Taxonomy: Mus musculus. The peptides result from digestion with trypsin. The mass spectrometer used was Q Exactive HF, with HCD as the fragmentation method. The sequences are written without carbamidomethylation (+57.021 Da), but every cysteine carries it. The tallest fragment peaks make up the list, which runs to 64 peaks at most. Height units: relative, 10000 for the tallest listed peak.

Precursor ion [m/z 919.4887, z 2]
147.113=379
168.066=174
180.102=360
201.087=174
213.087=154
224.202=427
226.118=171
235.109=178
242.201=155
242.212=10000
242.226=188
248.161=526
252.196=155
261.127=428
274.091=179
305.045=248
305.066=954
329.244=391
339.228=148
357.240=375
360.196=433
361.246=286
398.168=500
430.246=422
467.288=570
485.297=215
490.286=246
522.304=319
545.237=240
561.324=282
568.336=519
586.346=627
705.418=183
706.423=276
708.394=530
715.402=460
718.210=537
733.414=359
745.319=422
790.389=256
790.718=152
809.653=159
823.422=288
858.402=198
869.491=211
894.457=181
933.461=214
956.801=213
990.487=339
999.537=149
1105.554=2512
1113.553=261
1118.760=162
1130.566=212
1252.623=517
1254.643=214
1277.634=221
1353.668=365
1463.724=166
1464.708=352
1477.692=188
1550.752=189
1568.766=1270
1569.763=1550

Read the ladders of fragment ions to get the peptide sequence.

The precursor appears at m/z 919.4887 with charge 2+; its neutral mass is 1836.963 Da.

Series: y; read from: C-terminus; start: water plus a proton (19.018):
y1 147.113: +128.095 = K
y2 248.161: +101.048 = T
y3 361.246: +113.085 = L/I
y4 490.286: +129.040 = E
y5 561.324: +71.038 = A
y6 708.394: +147.070 = F
y7 823.422: +115.028 = D
y8 894.457: +71.035 = A
y10 1105.554: +211.097 = perhaps N + P (order unknown)
y11 1252.623: +147.069 = F
y12 1353.668: +101.045 = T
y14 1568.766: +215.098 = perhaps N + T, or Q + S (order unknown)
From: last y ion; to: whole peptide (MH+); difference: 269.20 = perhaps L/I + R (order unknown)

b ladder, starting at 1.007 for a proton, read from the N-terminus:
b? 1130.566: +1129.559 = a gap, not read here
b? 1277.634: +147.068 = F

Putting the steps together: <269.20><215.098>TF<211.097>ADFAELTK. This is not a full sequence. I and L are not distinguished.

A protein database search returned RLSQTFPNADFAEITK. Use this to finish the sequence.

RL accounts for the 269.20 gap (calc. 269.185).
SQ accounts for the 215.098 gap (calc. 215.091).
PN accounts for the 211.097 gap (calc. 211.096).
Total: 1836.937 Da calculated, 1836.963 Da from the precursor.

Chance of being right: 90%
What each peak is:
y1 147.113
a2 242.201
y2 248.161
y3 361.246
int PNAD 398.168
y4 490.286
int PNADF 545.237
y5 561.324
y6 708.394
y7 823.422
y8 894.457
y9-H2O 990.487
y10 1105.554
b10 1130.566
y11 1252.623
b11 1277.634
y12 1353.668
y13-H2O 1463.724
y13-NH3 1464.708
y14-H2O 1550.752
y14 1568.766
y14 iso1 1569.763